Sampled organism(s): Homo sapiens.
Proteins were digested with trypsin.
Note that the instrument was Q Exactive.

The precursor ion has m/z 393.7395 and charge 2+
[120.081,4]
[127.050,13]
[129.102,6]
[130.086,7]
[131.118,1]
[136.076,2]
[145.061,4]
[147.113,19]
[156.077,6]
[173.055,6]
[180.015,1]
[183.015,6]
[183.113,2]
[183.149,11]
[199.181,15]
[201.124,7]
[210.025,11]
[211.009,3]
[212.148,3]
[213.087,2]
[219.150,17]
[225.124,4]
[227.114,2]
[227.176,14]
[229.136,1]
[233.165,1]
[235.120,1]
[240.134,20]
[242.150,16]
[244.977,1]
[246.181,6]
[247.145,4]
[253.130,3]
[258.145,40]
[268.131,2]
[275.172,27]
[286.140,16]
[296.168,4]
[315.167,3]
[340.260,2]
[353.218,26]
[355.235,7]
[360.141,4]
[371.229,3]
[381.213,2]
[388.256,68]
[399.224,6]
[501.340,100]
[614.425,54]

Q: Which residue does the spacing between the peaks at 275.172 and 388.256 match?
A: The residue mass of leucine or isoleucine (L/I) is 113.084, which matches the gap of 113.084.

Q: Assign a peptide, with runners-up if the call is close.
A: GDLLIQK (confidence 98%)

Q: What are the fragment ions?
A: 129.102 (y1-18), 130.086 (y1-17), 145.061 (a2), 147.113 (y1), 173.055 (b2), 199.181 (int. LL-28), 227.176 (int. LL), 242.150 (int. IQ), 258.145 (a3), 268.131 (b3-18), 275.172 (y2), 286.140 (b3), 340.260 (int. LLI), 355.235 (int. LIQ), 371.229 (y3-17), 381.213 (b4-18), 388.256 (y3), 399.224 (b4), 501.340 (y4), 614.425 (y5)

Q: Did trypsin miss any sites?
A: Zero missed sites.